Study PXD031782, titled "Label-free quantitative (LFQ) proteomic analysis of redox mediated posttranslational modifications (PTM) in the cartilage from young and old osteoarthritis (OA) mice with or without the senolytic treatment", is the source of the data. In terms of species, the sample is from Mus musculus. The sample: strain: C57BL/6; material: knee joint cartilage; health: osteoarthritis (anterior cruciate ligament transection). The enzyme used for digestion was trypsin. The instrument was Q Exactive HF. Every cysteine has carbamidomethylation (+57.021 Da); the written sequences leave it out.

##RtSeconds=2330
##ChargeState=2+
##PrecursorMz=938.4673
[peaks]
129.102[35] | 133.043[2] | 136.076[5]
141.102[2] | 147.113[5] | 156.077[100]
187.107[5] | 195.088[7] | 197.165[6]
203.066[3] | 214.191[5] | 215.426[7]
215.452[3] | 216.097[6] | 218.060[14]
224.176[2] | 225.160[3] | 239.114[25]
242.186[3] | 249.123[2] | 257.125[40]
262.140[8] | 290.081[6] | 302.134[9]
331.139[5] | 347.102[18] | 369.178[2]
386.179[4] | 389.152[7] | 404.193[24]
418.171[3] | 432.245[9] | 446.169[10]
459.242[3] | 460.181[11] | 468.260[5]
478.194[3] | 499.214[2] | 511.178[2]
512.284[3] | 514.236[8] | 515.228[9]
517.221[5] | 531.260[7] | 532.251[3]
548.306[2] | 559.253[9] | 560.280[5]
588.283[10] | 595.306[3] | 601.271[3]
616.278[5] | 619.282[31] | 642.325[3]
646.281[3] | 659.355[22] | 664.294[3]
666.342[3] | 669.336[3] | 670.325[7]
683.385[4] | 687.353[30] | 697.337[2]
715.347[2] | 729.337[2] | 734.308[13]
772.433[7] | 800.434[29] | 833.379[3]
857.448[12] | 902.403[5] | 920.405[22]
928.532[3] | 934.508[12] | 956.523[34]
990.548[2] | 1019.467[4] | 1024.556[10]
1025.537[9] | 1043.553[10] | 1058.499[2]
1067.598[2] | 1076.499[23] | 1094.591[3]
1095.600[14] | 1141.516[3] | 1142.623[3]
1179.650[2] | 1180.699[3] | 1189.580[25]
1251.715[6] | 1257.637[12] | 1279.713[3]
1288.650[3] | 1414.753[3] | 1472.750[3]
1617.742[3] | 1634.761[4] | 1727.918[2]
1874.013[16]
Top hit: KLGCEVLGVSVDSQFTH
Probability correct: 0.99
Mods: only the fixed ones | Elemental formula: C81H130N22O27S | Calculated monoisotopic mass: 1874.9196 Da | Matched intensity: 71% | Bond coverage: 14 of 16 | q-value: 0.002 | Source protein: Peroxiredoxin-2 (Prdx2, Q61171) | Position in protein: 67-83 | Termini: one end was not made by the enzyme | Stretches of unproven order: K1-L2, G3-C4
Ion assignments: 156.077 is y1; 257.125 is y2; 956.523 is b9; 619.282 is y5; 687.353 is b6; 800.434 is b7; 239.114 is y2-18; 1189.580 is y11; 404.193 is y3; 1076.499 is y10; 659.355 is a6; 920.405 is y8; 347.102 is int. GCE; 218.060 is int. GC; 734.308 is y6; 857.448 is b8; 1257.637 is b12; 446.169 is int. GCEV; 588.283 is b5; 1043.553 is b10; 515.228 is y4-17; 1025.537 is b10-18; 302.134 is int. SVD; 514.236 is y4-18; 772.433 is a7; 389.152 is int. CEV; 670.325 is b6-17; 216.097 is int. SQ; 290.081 is int. CE; 902.403 is y8-18; 187.107 is int. VS; 214.191 is a2; 386.179 is y3-18; 1019.467 is y9; 1634.761 is y15; 1472.750 is b14; 833.379 is y7; 669.336 is b6-18; 928.532 is a9; 478.194 is int. DSQF; 1142.623 is b11; 1288.650 is y12; 601.271 is y5-18; 225.160 is b2-17; 242.186 is b2; 203.066 is int. DS; 532.251 is y4; 459.242 is b4; 1617.742 is y15-17; 133.043 is imm. C(cam); 1058.499 is y10-18; 249.123 is int. FT; 224.176 is b2-18